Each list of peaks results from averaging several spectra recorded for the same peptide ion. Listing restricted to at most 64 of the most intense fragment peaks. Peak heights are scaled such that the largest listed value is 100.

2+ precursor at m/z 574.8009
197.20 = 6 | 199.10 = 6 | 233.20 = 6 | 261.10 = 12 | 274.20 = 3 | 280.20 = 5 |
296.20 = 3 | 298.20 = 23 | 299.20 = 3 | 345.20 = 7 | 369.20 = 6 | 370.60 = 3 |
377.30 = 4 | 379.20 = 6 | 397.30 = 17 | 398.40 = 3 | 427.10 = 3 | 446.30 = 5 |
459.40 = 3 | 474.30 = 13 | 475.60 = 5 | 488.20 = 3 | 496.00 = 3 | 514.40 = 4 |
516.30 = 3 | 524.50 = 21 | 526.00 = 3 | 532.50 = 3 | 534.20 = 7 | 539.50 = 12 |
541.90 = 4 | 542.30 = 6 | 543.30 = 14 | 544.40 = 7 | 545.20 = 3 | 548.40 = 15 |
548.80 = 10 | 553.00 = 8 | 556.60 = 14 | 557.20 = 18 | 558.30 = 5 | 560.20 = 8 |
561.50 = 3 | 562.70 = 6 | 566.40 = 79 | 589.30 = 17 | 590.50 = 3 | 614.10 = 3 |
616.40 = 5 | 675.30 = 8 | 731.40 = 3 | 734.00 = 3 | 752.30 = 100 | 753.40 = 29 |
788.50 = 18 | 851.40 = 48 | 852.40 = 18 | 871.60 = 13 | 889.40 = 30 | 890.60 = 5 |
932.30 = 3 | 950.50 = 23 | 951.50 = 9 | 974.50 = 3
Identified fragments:
752.30,y6
851.40,y7
753.40,y6+i
950.50,y8
298.20,b3
524.50,y9²⁺
852.40,y7+i
589.30,y5
397.30,b4
474.30,y4
951.50,y8+i
675.30,b6
345.20,y3
199.10,b2
542.30,b5-H2O
369.20,a4
379.20,b4-H2O
280.20,b3-H2O
974.50,b9
398.40,b4+i
274.20,y2
Call: TPVVYDEAVR [0.99]
Modified residues: none
Chemical formula: C51H81N13O17
Calculated mass: 1147.5873 Da
Cleavages seen: 9 of 9
From protein: Chromatin structure-remodeling complex subunit snf21 (snf21, Q9UTN6)
Taxon: Schizosaccharomyces pombe
Residues whose order the peaks leave open: none

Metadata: Sample: Schizosaccharomyces pombe. The fragments were produced by CID. Expect fragment mass errors of up to 0.5 m/z.